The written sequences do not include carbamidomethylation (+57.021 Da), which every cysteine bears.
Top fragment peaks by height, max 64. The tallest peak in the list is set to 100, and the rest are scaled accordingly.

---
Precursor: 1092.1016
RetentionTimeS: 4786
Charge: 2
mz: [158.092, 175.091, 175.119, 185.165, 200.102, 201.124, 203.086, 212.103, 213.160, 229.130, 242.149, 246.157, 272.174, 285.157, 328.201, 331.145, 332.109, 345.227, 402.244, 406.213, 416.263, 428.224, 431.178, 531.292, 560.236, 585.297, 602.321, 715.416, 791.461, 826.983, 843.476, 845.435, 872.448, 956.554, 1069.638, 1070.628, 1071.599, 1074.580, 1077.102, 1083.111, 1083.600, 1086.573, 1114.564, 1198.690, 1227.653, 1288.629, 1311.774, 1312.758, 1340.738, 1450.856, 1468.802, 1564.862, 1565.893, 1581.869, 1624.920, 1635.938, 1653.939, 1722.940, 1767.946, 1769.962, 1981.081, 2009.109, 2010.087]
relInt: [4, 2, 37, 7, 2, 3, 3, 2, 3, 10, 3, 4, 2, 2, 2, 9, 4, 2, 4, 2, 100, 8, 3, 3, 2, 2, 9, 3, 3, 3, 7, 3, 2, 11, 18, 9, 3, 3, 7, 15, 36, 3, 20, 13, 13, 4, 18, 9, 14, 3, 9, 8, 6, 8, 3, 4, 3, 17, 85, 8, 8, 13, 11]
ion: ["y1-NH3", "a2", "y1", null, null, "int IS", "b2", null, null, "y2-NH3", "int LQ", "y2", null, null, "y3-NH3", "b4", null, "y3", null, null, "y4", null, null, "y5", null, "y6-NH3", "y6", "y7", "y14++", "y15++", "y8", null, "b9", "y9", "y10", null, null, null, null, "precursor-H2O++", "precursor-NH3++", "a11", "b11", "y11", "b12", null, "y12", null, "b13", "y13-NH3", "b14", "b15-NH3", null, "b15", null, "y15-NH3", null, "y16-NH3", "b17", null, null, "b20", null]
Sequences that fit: {"AMAGISANRLELLQIADAVAR": 0.99}
PTMs: none | Theoretical neutral mass: 2182.1892 Da | Precursor error: -0.3 ppm | Intensity explained: 82% | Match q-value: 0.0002 | Order not shown by the fragments: A1-M2, A3-G4, I5-S6, N8-R9

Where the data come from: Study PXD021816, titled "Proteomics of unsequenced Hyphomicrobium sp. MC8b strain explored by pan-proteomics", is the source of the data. The sample originates from Hyphomicrobium sp. MC8b. Sample conditions: strain: MC8b; material: cells; medium: mineral minimal medium; time: exponential phase; genome: PRJEB40967. Digestion enzyme: trypsin. Note that the instrument was Q Exactive HF.